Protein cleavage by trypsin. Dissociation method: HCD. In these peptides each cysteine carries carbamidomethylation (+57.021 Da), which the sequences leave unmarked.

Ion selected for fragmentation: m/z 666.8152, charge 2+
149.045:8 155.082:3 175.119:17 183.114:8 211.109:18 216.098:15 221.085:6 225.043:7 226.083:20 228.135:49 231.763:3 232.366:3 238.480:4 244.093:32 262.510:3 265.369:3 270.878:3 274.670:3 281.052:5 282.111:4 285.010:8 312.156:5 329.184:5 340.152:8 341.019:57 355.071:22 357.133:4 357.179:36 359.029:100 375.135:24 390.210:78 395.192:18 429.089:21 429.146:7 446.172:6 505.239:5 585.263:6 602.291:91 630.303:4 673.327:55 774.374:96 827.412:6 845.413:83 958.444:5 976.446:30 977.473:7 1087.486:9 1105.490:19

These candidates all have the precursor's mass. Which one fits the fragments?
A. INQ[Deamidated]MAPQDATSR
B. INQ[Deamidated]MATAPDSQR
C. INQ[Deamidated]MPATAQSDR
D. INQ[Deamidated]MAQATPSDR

B, peptide INQ[Deamidated]MATAPDSQR. Matching the b and y ions to the spectrum gives 7 for A, 11 for B, 8 for C and 7 for D.

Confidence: 0.99
Assigned peaks: 774.374: y7+, 602.291: y5+, 845.413: y8+, 390.210: y3+, 673.327: y6+, 228.135: b2+, 357.179: b3+, 244.093: internal-NQ[Deamidated], 976.446: y9+, 375.135: internal-NQ[Deamidated]M, 1105.490: y10+, 211.109: b2-NH3+, 175.119: y1+, 216.098: internal-SQ, 1087.486: y10-H2O+, 340.152: b3-NH3+, 446.172: internal-NQ[Deamidated]MA, 585.263: y5-NH3+, 958.444: y9-H2O+, 329.184: a3+, 505.239: y4+